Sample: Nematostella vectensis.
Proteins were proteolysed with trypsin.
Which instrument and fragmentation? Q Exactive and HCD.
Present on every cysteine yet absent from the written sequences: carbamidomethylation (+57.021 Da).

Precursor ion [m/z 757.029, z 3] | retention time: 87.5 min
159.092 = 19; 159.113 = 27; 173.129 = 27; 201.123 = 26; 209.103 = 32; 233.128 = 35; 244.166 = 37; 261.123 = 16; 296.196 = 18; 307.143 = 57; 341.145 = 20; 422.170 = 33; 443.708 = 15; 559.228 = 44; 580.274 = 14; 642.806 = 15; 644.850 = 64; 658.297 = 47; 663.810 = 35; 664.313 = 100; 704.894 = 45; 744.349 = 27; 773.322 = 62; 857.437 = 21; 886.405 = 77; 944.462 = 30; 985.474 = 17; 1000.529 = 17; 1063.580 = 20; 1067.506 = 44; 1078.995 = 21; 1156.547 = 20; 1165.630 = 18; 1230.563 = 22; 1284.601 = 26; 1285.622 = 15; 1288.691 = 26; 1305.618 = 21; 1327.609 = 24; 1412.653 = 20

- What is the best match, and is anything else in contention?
  ISLFCHVSPDQVIDVHDCK - 99%

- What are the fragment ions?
  173.13 a_2
201.12 b_2
296.20 b_3-H2O
307.14 y_2
341.15 internal PDQ
422.17 y_3
443.71 y_7++
559.23 y_4
642.81 b_11++
658.30 y_5
773.32 y_6
857.44 b_7
886.41 y_7
944.46 b_8
985.47 y_8
1156.55 b_10
1284.60 b_11
1412.65 y_12